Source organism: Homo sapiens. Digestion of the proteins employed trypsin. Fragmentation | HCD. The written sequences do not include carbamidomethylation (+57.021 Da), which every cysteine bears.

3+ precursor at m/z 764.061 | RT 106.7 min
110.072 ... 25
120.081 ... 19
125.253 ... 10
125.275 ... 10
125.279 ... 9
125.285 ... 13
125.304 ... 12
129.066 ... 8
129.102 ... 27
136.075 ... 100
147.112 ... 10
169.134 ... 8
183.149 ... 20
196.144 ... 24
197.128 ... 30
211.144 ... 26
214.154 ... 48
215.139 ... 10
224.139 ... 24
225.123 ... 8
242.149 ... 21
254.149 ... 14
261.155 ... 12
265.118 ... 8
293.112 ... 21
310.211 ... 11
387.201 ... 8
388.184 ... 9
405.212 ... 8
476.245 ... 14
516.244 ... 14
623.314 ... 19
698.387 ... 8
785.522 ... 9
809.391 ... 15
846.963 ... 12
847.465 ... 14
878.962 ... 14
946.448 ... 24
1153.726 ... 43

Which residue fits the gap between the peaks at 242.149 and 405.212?
The spacing of 163.063 matches tyrosine (Y), whose residue mass is 163.063.

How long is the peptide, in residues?
Residue count: 18.

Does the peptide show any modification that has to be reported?
Yes. Present: oxidation on M8.

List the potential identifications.
QLYEPLVM(ox)QLIHWFTNNK - firm

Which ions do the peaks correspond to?
y1	147.112
y2	261.155
y4	476.245
y5	623.314
y6	809.391
y7	946.448
y14(2+)	878.962
b2	242.149
b3	405.212
y1-18	129.102
y14-64(2+)	846.963
b2-18	224.139
b2-17	225.123
b3-18	387.201
b3-17	388.184
b4-18	516.244
a2	214.154
int. PL-28	183.149
int. PL	211.144
int. YE-28	265.118
int. YE	293.112
int. PLV	310.211
int. PLVM(ox)QL	698.387
imm H	110.072
imm F	120.081
imm Y	136.075
y14-64(2+) 13C	847.465

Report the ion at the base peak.
mz=136.075; ion=imm Y; description=the immonium ion of tyrosine